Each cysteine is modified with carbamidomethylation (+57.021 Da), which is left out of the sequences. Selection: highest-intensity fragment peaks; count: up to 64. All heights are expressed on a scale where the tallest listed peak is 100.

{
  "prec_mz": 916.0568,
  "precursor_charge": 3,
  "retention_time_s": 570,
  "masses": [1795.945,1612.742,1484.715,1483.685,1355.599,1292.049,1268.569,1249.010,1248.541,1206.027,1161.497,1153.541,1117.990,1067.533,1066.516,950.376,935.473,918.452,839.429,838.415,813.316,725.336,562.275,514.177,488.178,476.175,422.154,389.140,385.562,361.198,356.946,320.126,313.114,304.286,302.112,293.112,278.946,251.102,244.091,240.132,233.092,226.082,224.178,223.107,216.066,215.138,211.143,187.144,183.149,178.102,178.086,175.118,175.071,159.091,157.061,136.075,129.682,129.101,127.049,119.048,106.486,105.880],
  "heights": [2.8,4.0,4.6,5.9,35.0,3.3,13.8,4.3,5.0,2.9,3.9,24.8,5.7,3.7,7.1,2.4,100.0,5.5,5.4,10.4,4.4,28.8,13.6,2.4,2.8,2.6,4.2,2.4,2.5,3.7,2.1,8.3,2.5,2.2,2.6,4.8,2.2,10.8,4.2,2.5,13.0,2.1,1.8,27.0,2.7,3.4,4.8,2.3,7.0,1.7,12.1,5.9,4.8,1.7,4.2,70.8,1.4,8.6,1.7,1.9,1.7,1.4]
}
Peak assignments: 935.473 is y7; 136.075 is imm(Y); 1355.599 is y11; 725.336 is y5; 223.107 is a2; 1153.541 is y9; 1268.569 is y10; 562.275 is y4; 233.092 is b2-18; 251.102 is b2; 838.415 is y6; 320.126 is b3-18; 1066.516 is y8; 183.149 is internal-PL-28; 175.118 is y1; 1483.685 is y12; 1117.990 is y19^2+; 918.452 is y7-17; 1248.541 is y22^2+; 293.112 is internal-YE; 175.071 is internal-SS; 211.143 is internal-PL; 157.061 is internal-SS-18; 422.154 is internal-YEE; 1612.742 is y13; 1161.497 is y20^2+; 361.198 is y2; 1292.049 is y23^2+; 159.091 is imm(W)
Peptide: YSSSSGGSYEEEKSDSMPLYSNWR (prob. 99%)
Precursor mass error: -0.5 ppm
Explained intensity: 81%
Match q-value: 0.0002
Order not shown by the fragments: G6-E11, S21-N22

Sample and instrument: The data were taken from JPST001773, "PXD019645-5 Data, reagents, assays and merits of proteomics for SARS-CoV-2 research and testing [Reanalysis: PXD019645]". enzyme=trypsin. The mass spectrometer was Orbitrap Fusion Lumos.